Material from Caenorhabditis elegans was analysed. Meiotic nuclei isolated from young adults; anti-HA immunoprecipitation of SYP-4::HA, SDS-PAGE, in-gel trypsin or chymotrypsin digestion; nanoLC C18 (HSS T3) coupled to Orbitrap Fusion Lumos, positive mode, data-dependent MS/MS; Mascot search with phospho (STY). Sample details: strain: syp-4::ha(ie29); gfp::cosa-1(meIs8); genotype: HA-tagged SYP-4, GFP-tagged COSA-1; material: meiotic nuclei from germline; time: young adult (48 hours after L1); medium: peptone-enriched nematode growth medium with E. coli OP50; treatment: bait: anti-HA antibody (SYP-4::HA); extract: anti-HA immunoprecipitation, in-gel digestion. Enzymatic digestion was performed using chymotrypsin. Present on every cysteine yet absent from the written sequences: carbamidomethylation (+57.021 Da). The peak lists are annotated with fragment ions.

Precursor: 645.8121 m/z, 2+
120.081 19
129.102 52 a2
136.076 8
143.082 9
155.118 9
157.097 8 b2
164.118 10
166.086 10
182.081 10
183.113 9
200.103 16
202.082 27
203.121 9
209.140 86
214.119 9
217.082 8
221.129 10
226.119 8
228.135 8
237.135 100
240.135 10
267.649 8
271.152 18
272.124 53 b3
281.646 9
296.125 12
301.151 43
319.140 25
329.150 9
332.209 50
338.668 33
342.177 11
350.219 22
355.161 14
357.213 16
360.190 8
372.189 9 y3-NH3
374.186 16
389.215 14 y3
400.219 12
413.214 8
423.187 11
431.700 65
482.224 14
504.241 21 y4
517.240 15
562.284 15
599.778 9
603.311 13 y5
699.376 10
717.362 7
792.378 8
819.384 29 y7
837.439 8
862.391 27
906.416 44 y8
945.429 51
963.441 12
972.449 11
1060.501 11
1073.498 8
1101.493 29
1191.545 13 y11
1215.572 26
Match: VGDLSSEVDNQK
Confidence: 99%
PTMs: none
Molecular formula: C52H87N15O23
Mass error: -0.2 ppm
Explained intensity: 20%
Backbone bonds with an ion: 8 of 11
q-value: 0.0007
Taxon: Caenorhabditis elegans
Termini: one end was not made by the enzyme
Order not shown by the fragments: S6-E7, N10-K12